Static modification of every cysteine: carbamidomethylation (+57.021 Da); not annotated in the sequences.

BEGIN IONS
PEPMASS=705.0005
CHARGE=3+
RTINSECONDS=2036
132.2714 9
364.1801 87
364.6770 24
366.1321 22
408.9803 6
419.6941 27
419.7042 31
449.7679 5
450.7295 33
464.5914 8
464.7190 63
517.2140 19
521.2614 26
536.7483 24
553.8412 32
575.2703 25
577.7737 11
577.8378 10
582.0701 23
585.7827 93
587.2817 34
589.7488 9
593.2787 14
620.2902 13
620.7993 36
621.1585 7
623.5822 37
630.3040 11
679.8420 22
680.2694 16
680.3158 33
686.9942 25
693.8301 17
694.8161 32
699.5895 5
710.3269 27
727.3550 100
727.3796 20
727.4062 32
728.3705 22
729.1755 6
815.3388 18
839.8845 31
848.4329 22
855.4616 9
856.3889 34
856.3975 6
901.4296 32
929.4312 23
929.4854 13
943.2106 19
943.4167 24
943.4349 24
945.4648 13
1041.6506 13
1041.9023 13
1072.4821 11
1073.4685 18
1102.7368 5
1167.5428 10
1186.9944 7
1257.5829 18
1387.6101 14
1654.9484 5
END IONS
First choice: YRHDENILESEPIVY[Phospho]R (almost certain)
PTMs: phosphorylation on Y15 | Elemental formula: C90H138N25O32P | Theoretical neutral mass: 2111.9677 Da | Precursor error: +5.6 ppm | Species: Homo sapiens | Neutral mass: 2111.980 Da | Order not fixed by the main ion series: Y1-N6, Y15-R16
Annotated peaks:
  517.2140 y3+
  630.3040 y4+
  727.3550 y5+
  364.1801 y5++
  856.3975 y6+
  943.4349 y7+
  1072.4821 y8+
  536.7483 y8++
  593.2787 y9++
  815.3388 b6+
  464.7190 b7++
  521.2614 b8++
  585.7827 b9++
  1257.5829 b10+
  693.8301 b11++
  848.4329 b14++
  710.3269 y5-NH3+
  419.6941 y6-H2O++
  1167.5428 y9-H2O+
  620.2902 b10-H2O++

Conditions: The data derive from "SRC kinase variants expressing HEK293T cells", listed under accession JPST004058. Origin (species): Homo sapiens. The sample: strain: HEK293T; material: cell lysate; extract: TiO2 phosphopeptide enrichment. Cleavage enzyme: trypsin.